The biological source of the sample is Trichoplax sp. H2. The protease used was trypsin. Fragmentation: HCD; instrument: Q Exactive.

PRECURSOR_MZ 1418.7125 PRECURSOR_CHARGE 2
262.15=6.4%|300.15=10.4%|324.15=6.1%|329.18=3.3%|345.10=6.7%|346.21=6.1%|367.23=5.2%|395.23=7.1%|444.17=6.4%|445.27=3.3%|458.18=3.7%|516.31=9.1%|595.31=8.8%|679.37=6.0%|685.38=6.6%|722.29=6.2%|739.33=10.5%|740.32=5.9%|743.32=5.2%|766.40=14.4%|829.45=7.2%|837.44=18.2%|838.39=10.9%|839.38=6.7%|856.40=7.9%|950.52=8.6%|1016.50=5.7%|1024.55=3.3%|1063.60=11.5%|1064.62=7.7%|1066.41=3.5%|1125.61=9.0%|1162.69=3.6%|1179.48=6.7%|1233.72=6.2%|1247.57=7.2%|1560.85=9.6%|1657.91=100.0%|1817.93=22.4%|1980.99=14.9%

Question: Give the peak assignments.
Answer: b3 at 300.15 | int PPE at 324.15 | y3-17 at 329.18 | int NDD at 345.10 | y3 at 346.21 | b4-18 at 395.23 | int NDDV at 444.17 | y4 at 445.27 | int INDD at 458.18 | y5 at 516.31 | int PPETAV at 595.31 | y6 at 679.37 | b7-18 at 739.33 | b7-17 at 740.32 | y7 at 766.40 | y16^2 at 829.45 | y8 at 837.44 | b8-18 at 838.39 | b8-17 at 839.38 | b8 at 856.40 | y9 at 950.52 | y10 at 1063.60 | y11 at 1162.69 | b10 at 1179.48 | y12 at 1233.72 | y15 at 1560.85 | y16 at 1657.91 | y17 at 1817.93 | y18 at 1980.99

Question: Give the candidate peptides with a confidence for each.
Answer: EGIINDDVYC(+57.02)PPETAVLLASYAVQAK (prob. 0.99)

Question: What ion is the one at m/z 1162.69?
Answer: m/z 1162.69 corresponds to y11, i.e. the last 11 residues (VLLASYAVQAK), charge 1+.

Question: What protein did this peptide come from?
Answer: FERM domain-containing protein (TRIADDRAFT_25177, B3RY21, Trichoplax adhaerens), residues 104 to 129.